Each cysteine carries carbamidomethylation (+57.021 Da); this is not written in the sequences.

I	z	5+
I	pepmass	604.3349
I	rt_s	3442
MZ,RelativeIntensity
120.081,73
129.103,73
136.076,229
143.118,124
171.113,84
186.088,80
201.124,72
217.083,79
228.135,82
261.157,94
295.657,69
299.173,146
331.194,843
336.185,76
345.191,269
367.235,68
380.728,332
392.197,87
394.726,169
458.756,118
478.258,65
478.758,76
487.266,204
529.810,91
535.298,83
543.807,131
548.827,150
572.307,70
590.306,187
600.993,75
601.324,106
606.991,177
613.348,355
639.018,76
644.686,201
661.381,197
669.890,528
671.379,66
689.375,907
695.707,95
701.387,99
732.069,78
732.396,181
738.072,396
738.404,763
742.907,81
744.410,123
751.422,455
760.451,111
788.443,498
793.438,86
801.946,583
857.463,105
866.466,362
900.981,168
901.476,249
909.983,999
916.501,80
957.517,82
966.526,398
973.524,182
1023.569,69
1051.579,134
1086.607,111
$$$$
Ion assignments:
| m/z | ion |
|---|---|
| 261.157 | y2 |
| 392.197 | y3 |
| 548.827 | y9++ |
| 613.348 | y10++ |
| 669.890 | y11++ |
| 751.422 | y12++ |
| 801.946 | y13++ |
| 866.466 | y14++ |
| 909.983 | y15++ |
| 606.991 | y15+++ |
| 966.526 | y16++ |
| 644.686 | y16+++ |
| 1051.579 | y18++ |
| 701.387 | y18+++ |
| 590.306 | b5 |
| 295.657 | b5++ |
| 689.375 | b6 |
| 345.191 | b6++ |
| 788.443 | b7 |
| 394.726 | b7++ |
| 916.501 | b8 |
| 458.756 | b8++ |
| 973.524 | b9 |
| 487.266 | b9++ |
| 1086.607 | b10 |
| 543.807 | b10++ |
| 129.103 | y1-H2O |
| 661.381 | y11-NH3++ |
| 742.907 | y12-NH3++ |
| 793.438 | y13-NH3++ |
| 857.463 | y14-H2O++ |
| 900.981 | y15-H2O++ |
| 901.476 | y15-NH3++ |
| 957.517 | y16-H2O++ |
| 336.185 | b6-H2O++ |
| 478.258 | b9-H2O++ |
| 535.298 | b10-NH3++ |
| 760.451 | a7 |
| 143.118 | internal GL-CO |
| 171.113 | internal GL |
| 186.088 | internal QG |
| 201.124 | internal LS |
| 217.083 | internal SE |
| 228.135 | internal QV |
| 299.173 | internal QGL |
| 120.081 | F immonium |
| 136.076 | Y immonium |
| 478.758 | b9-H2O++ isotope |
Best candidate: TGFRQVVQGLLSETYLEAHRIVKMNK
Confidence in the match: 99%
Formula: C134H221N39O38S; Theoretical neutral mass: 3016.6280 Da; Mass error: +3.3 ppm; Species: Homo sapiens; Neutral mass: 3016.638 Da; Order not shown by the fragments: T1-Q5, A18-K23, N25-K26

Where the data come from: Derived from Homo sapiens. Peptides were produced with trypsin as the protease. Ion dissociation was performed by HCD.